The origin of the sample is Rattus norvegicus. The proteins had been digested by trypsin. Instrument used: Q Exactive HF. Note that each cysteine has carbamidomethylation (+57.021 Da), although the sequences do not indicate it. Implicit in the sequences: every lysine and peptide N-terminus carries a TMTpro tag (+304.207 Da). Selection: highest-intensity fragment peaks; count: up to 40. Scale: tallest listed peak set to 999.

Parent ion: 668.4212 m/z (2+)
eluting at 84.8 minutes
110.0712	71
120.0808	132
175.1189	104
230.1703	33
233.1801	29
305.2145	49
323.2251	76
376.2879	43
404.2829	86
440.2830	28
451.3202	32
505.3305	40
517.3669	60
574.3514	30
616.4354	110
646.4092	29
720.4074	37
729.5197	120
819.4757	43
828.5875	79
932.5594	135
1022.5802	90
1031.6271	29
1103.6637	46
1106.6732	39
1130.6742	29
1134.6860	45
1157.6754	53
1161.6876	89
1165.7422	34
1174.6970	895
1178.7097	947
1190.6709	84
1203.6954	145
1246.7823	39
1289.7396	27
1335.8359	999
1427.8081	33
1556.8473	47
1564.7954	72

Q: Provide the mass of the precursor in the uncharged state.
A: 1334.828 Da. Working: subtract the proton mass 1.00728 from the m/z, then multiply by 2.

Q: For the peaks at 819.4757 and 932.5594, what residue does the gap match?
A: The observed gap, 113.0837, agrees with the residue mass of leucine or isoleucine (L/I), 113.0841.

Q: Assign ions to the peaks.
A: 1335.8359 precursor | 932.5594 y8 | 729.5197 b4 | 616.4354 b3 | 175.1189 y1 | 404.2829 b1 | 828.5875 b5 | 517.3669 b2 | 305.2145 tag ion | 376.2879 a1 | 819.4757 y7 | 720.4074 y6

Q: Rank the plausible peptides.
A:
#1 VLVIVMTTR [99%]

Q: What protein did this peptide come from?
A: Tyrosine-protein phosphatase non-receptor type 9 (Ptpn9, Q641Z2), residues 395 to 403.